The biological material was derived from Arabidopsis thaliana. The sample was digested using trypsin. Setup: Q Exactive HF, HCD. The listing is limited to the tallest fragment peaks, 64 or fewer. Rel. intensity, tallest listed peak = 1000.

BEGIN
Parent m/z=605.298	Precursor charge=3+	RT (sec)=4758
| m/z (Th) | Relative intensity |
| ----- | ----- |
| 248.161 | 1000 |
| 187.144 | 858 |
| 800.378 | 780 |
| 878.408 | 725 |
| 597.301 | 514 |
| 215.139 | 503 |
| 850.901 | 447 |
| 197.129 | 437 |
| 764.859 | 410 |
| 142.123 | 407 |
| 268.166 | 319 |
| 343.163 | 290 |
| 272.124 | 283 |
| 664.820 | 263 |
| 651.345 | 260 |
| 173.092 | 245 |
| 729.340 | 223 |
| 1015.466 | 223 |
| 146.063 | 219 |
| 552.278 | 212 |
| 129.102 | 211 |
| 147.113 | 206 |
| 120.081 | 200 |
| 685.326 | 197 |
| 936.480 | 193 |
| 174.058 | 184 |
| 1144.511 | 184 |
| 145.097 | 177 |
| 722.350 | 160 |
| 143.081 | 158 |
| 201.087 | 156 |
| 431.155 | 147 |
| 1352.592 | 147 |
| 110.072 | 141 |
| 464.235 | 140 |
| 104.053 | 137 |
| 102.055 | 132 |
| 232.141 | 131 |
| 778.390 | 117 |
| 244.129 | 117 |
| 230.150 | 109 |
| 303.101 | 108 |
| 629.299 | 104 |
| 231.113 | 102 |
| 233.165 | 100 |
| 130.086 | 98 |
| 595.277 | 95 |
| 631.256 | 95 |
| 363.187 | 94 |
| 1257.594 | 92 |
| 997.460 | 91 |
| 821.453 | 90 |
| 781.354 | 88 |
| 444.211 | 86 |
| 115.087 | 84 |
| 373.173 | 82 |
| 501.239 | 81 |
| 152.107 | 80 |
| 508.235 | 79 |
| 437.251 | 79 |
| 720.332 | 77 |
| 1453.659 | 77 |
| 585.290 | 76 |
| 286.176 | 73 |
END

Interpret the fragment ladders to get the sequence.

Precursor m/z 605.298 at 3+ works out to 1812.872 Da neutral mass.

y series, C-terminal residue first, counted from water plus a proton (19.018):
y1 147.113: +128.095 = K
y2 248.161: +101.048 = T
y3 363.187: +115.026 = D
y4 464.235: +101.048 = T
y5 595.277: +131.042 = M
y6 781.354: +186.077 = W
y7 878.408: +97.054 = P
y8 1015.466: +137.058 = H
y9 1144.511: +129.045 = E
y10 1257.594: +113.083 = L/I
From the final y ion to the full peptide (MH+): 556.29 = unidentified residues

b series, reading in from the N-terminus, initial value a proton (1.007):
b2 215.139: +214.132 = a gap that fits L/I + T (order open)
b3 286.176: +71.037 = A
b(n) 936.480: +650.304 = unidentified residues

From b 286.176, y 1257.594 and the neutral mass: 271.12 = a gap that fits D + R (order open)

Result: [214.132]A[271.12]LEHPWMTDTK, incomplete where a mass is shown. Any L could be I.

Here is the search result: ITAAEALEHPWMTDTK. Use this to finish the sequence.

IT accounts for the 214.132 gap (calc. 214.132).
AEA accounts for the 271.12 gap (calc. 271.117).
Whole peptide: calculated 1812.872 Da, measured 1812.872.

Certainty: confident
Annotated peaks: 147.113 y1, 248.161 y2, 363.187 y3, 464.235 y4, 595.277 y5, 781.354 y6, 878.408 y7, 1015.466 y8, 508.235 y8^2+, 1144.511 y9, 1257.594 y10, 629.299 y10^2+, 664.820 y11^2+, 729.340 y12^2+, 764.859 y13^2+, 800.378 y14^2+, 850.901 y15^2+, 215.139 b2, 286.176 b3, 936.480 b9, 129.102 y1-18, 130.086 y1-17, 230.150 y2-18, 173.092 y3-18^2+, 997.460 y8-18, 720.332 y12-18^2+, 197.129 b2-18, 268.166 b3-18, 187.144 a2, 115.087 int. AA-28, 143.081 int. AA, 201.087 int. AE, 244.129 int. TAA, 272.124 int. AAE, 343.163 int. AAEA, 373.173 int. TAAE, 631.256 int. PWMTD, 102.055 imm. E, 104.053 imm. M, 110.072 imm. H